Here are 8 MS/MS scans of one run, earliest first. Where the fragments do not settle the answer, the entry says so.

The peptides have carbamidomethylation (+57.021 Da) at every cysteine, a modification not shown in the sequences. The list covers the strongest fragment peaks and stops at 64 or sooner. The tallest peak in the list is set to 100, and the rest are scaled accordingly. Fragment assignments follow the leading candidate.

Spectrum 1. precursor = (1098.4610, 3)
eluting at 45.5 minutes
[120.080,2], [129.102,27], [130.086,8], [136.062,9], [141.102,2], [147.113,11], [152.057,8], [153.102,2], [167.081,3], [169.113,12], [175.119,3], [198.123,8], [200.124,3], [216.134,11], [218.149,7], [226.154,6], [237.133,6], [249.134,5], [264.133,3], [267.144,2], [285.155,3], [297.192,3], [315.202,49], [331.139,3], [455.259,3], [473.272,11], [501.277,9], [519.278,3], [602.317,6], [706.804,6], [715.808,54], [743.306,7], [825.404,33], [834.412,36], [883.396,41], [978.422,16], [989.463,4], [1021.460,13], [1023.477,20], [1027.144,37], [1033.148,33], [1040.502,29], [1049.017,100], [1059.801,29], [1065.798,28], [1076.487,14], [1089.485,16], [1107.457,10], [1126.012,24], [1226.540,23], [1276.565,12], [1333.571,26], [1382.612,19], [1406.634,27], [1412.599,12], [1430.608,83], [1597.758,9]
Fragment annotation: y1 +K = 147.113; y2 +A = 218.149; y3 +P = 315.202; y5 +GT = 473.272; y6 +E = 602.317; b2 +KS = 216.134; b6 = 743.306; y1-H2O = 129.102; y1-NH3 = 130.086; y3-H2O = 297.192; y5-H2O = 455.259; y14-NH3 = 1412.599; y14-NH3++ = 706.804; y25-H3PO4++ = 1226.540; y28-H3PO4++ = 1406.634; b2-H2O = 198.123; b3-H3PO4 = 285.155; b17-H3PO4++ = 883.396; F immonium = 120.080
Peptide call: KSS(+79.97)FNVSDVARPEAAGS(+79.97)PPEEGGCTEGTPAK via the M+1 peak
Estimated confidence: 70%
Alternative assignments: KS(+79.97)SFNVSDVARPEAAGS(+79.97)PPEEGGCTEGTPAK via the M+1 peak - 10%
Same sequence; the site is what is uncertain.

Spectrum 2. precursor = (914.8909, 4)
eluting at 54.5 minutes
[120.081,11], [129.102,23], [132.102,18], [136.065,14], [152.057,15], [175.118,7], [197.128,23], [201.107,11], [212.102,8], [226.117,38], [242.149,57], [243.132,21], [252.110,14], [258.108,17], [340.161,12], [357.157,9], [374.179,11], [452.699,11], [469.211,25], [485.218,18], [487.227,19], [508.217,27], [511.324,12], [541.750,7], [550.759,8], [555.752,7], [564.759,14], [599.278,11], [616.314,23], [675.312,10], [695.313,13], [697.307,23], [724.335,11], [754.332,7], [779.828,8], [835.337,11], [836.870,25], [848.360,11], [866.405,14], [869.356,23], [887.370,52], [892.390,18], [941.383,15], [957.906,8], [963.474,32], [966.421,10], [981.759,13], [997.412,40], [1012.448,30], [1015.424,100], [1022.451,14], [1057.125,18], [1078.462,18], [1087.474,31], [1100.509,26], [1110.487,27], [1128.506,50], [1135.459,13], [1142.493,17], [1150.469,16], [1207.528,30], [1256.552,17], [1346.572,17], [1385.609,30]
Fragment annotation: y1 +I = 132.102; y5 = 616.314; b4 = 487.227; b8 = 887.370; b9 +Q = 1015.424; b9++ = 508.217; b10 +I = 1128.506; b10++ = 564.759; b11 +Q = 1256.552; b12 +E = 1385.609; y2-H2O = 242.149; y2-NH3 = 243.132; y3-NH3 = 374.179; y5-NH3 = 599.278; y8-NH3 = 963.474; y15-H3PO4++ = 866.405; y19-H3PO4++ = 1087.474; b4-H2O = 469.211; b6-H2O = 697.307; b7-H2O = 754.332; b8-H2O = 869.356; b9-H2O = 997.412; b10-H2O = 1110.487; b10-H2O++ = 555.752; b24-H3PO4++ = 1346.572; a10 = 1100.509; int NP = 212.102; int PQ = 226.117; int HN = 252.110; int QE = 258.108; int NPQ = 340.161; int PQM = 357.157; int PQMQ = 485.218; F immonium = 120.081
Peptide call: ENSRPMGDQIQEPESEHGS(+79.97)EPDFLHNPQMQI
Estimated confidence: 70%
Alternative assignments: ENSRPMGDQIQEPES(+79.97)EHGSEPDFLHNPQMQI - 20%
Same sequence; the site is what is uncertain.

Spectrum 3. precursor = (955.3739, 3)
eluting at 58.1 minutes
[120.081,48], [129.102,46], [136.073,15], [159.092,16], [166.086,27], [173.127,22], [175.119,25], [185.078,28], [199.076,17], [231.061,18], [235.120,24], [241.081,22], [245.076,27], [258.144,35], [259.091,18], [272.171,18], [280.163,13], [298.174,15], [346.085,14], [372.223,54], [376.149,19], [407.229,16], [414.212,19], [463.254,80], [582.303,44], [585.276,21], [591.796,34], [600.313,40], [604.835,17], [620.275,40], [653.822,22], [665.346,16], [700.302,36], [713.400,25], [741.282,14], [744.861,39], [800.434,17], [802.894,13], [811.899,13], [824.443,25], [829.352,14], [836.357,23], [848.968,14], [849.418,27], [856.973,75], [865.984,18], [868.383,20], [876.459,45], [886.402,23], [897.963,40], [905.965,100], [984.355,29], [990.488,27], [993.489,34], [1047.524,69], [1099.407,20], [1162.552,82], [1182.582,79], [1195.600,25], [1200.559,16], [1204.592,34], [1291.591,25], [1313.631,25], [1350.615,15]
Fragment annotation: y1 +F = 166.086; y4 +PSL = 463.254; y5 +H = 600.313; y6 +L = 713.400; y7 +Y = 876.459; y9 +GN = 1047.524; y10 +D = 1162.552; y11 +E = 1291.591; b4 = 372.223; b7 +S(+79.97)SD = 741.282; b9 +NE = 984.355; y5-H2O = 582.303; int PSL-H2O = 280.163; int PSL = 298.174; int DDD = 346.085; int YLH = 414.212; F immonium = 120.081; Y immonium = 136.073
Peptide call: KSGVS(+79.97)SDNEDDDDEEDGNYLHPSLF
Estimated confidence: 60%
Alternative assignments: KSGVSS(+79.97)DNEDDDDEEDGNYLHPSLF - 35%
Same sequence; the site is what is uncertain.

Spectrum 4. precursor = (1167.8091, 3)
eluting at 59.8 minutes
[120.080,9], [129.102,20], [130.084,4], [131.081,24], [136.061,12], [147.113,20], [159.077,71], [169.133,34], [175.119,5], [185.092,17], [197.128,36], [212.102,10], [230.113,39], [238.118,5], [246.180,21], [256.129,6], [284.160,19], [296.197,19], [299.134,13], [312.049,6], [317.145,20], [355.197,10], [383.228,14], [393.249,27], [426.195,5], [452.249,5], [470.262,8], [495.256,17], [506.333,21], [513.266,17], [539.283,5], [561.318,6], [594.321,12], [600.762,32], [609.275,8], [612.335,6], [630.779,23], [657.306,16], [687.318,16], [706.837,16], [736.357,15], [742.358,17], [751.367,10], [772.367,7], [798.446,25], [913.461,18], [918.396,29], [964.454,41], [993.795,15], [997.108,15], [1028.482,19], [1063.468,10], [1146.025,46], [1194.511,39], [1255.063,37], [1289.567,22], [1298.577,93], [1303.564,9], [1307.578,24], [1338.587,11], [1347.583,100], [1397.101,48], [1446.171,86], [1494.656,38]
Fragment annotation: y1 +K = 147.113; y2 +V = 246.180; y3 +F = 393.249; y3++ = 197.128; y4 +I = 506.333; y6 +YE = 798.446; y7 +D = 913.461; y8 +D = 1028.482; b2 +SA = 159.077; b3 +A = 230.113; b4 +S = 317.145; b6 +PV = 513.266; b7 +V = 612.335; y1-H2O = 129.102; y1-NH3 = 130.084; b3-H2O = 212.102; b4-H2O = 299.134; b6-H2O = 495.256; b7-H2O = 594.321; a2 = 131.081; int ASP-H2O = 238.118; int ASP = 256.129; int SPV = 284.160; int PVV = 296.197; int ASPV = 355.197; int SPVV = 383.228; F immonium = 120.080
Peptide call: SAASPVVSS(+79.97)MPERASESS(+79.97)S(+79.97)EEKDDYEIFVK
Estimated confidence: 5%
Alternative assignments: SAASPVVSS(+79.97)MPERAS(+79.97)ESSS(+79.97)EEKDDYEIFVK - 5%; SAASPVVSS(+79.97)MPERASES(+79.97)SS(+79.97)EEKDDYEIFVK - 5%; SAASPVVS(+79.97)S(+79.97)MPERASESSS(+79.97)EEKDDYEIFVK - 5%
Same sequence; the site is what is uncertain.

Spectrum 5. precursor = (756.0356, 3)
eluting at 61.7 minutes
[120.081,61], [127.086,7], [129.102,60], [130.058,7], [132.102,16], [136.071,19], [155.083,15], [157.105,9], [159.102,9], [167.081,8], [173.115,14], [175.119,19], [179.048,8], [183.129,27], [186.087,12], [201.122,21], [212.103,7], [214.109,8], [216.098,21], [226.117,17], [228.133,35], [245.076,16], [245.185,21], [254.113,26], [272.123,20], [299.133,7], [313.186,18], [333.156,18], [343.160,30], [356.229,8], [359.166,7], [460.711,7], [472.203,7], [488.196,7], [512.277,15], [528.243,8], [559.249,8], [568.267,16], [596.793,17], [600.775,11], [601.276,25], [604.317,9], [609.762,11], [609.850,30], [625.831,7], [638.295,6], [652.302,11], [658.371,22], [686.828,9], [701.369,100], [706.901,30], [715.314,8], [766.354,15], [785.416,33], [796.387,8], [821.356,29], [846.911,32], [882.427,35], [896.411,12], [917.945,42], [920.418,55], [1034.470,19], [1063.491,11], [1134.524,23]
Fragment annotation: y1 +I = 132.102; y2 +I = 245.185; b3 +KIN = 356.229; b7 = 821.356; b8 +V = 920.418; b8++ = 460.711; b9 +N = 1034.470; b10++ +T = 568.267; b5-H3PO4 = 512.277; b10-H2O++ = 559.249
Peptide call: KINSS(+79.97)PNVNTTASGVEDLNII
Estimated confidence: 70%
Alternative assignments: KINS(+79.97)SPNVNTTASGVEDLNII - 20%
Same sequence; the site is what is uncertain.

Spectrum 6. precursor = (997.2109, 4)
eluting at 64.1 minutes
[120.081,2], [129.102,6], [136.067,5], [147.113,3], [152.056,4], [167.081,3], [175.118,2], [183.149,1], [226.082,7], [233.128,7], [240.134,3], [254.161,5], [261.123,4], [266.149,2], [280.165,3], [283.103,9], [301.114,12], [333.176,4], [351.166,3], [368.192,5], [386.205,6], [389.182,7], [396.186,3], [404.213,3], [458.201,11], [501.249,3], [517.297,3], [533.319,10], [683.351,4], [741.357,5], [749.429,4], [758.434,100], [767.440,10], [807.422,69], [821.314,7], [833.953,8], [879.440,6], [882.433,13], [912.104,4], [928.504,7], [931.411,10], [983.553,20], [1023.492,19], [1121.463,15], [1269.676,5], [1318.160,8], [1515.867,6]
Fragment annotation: y1 +K = 147.113; y3 +GE = 333.176; y4 +A = 404.213; y5 +L = 517.297; y7 +LQ = 758.434; y10 +PGA = 983.553; y15++ = 807.422; y25+++ = 912.104; b3 +ENG = 301.114; y1-H2O = 129.102; y4-H2O = 386.205; y15-H3PO4 = 1515.867; y18-H3PO4++ = 928.504; b2-H2O = 226.082; b3-H2O = 283.103; b4-H2O = 396.186; int PY-CO = 233.128; int PR = 254.161; int PY = 261.123; int PYQ = 389.182; int PGSMK = 501.249
Peptide call: ENGLPYQS(+79.97)PSVPGSMKLS(+79.97)PQDPRPLS(+79.97)PGALQLAGEK
Estimated confidence: 45%
Alternative assignments: ENGLPYQS(+79.97)PS(+79.97)VPGSMKLSPQDPRPLS(+79.97)PGALQLAGEK - 10%; ENGLPYQSPS(+79.97)VPGSMKLS(+79.97)PQDPRPLS(+79.97)PGALQLAGEK - 10%; ENGLPYQS(+79.97)PSVPGS(+79.97)MKLSPQDPRPLS(+79.97)PGALQLAGEK - 10%
Same sequence; the site is what is uncertain.

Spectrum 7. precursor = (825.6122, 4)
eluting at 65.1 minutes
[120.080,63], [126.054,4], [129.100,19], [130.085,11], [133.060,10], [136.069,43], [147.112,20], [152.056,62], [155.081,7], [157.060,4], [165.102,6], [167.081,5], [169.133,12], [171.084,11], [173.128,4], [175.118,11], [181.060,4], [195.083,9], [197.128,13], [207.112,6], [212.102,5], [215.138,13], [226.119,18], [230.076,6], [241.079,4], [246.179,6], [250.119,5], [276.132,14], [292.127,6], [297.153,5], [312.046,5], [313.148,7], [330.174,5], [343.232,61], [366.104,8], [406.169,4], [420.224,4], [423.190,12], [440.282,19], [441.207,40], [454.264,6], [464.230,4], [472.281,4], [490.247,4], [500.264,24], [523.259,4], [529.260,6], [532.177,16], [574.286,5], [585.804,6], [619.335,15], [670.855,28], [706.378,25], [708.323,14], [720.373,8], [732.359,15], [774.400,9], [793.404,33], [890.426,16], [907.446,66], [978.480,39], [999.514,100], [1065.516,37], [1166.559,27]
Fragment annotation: y1 +K = 147.112; y2 +V = 246.179; y3 +P = 343.232; y5 +FE = 619.335; y6 +S = 706.378; y7 +S = 793.404; y8 +N = 907.446; y9 +A = 978.480; y10 +S = 1065.516; y11 +T = 1166.559; y1-H2O = 129.100; y1-NH3 = 130.085; y4-H2O = 454.264; y8-NH3 = 890.426; b3-H2O = 226.119; b4-H3PO4 = 313.148; b5-H3PO4 = 441.207; int PV-CO = 169.133; int PV = 197.128; int FQ = 276.132; int PST(+79.97) = 366.104; F immonium = 120.080
Peptide call: GSVS(+79.97)QPST(+79.97)PS(+79.97)PPKPTGIFQTSANSSFEPVK
Estimated confidence: 30%
Alternative assignments: GSVS(+79.97)QPS(+79.97)TPS(+79.97)PPKPTGIFQTSANSSFEPVK - 10%; GS(+79.97)VSQPST(+79.97)PS(+79.97)PPKPTGIFQTSANSSFEPVK - 10%; GSVS(+79.97)QPSTPS(+79.97)PPKPT(+79.97)GIFQTSANSSFEPVK - 5%
Same sequence; the site is what is uncertain.

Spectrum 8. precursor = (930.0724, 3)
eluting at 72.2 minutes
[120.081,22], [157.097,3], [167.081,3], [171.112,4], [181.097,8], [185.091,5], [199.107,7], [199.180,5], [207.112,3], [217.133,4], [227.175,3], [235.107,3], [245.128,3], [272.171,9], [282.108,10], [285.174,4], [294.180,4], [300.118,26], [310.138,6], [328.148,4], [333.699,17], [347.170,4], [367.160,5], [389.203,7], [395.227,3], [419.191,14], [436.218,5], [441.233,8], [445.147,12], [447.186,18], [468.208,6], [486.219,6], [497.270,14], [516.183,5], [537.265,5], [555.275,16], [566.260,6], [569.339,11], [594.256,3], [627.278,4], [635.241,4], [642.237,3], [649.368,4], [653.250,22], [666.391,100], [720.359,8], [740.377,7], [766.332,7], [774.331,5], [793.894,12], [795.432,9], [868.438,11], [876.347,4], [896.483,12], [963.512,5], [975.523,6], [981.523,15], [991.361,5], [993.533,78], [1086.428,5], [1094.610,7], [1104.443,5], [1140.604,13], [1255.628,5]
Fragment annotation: y2 +PR = 272.171; y5 +PSL = 569.339; y5++ = 285.174; y6 +P = 666.391; y6++ = 333.699; y7 +E = 795.432; y8 +T = 896.483; y9 +P = 993.533; y9++ = 497.270; y10 +F = 1140.604; y11 +D = 1255.628; y13++ +PS = 720.359; y14++ +F = 793.894; b2 +SF = 235.107; y6-NH3 = 649.368; y9-H2O = 975.523; b9-H3PO4 = 991.361; b10-H3PO4 = 1104.443; a2 = 207.112; int PS-CO = 157.097; int PS-H2O = 167.081; int PT-CO = 171.112; int PT-H2O = 181.097; int PS = 185.091; int PT = 199.107; int FP-CO = 217.133; int FP = 245.128; int PSD-H2O = 282.108; int PSD = 300.118; int PTE-H2O = 310.138; int PTE = 328.148; int PPSL = 395.227; int FPSD = 447.186; F immonium = 120.081
Peptide call: SFDQDS(+79.97)DVDIFPSDFPTEPPSLPR
Estimated confidence: 75%
Alternative assignments: S(+79.97)FDQDSDVDIFPSDFPTEPPSLPR - 20%
Same sequence; the site is what is uncertain.

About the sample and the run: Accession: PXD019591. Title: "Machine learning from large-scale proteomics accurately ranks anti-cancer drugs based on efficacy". The sample originates from Homo sapiens. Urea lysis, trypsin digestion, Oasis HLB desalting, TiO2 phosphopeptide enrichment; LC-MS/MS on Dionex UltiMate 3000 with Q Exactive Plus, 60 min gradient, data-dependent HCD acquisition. Sample details: material: cancer cell line. The enzyme used for digestion was trypsin. Acquisition instrument: Q Exactive Plus.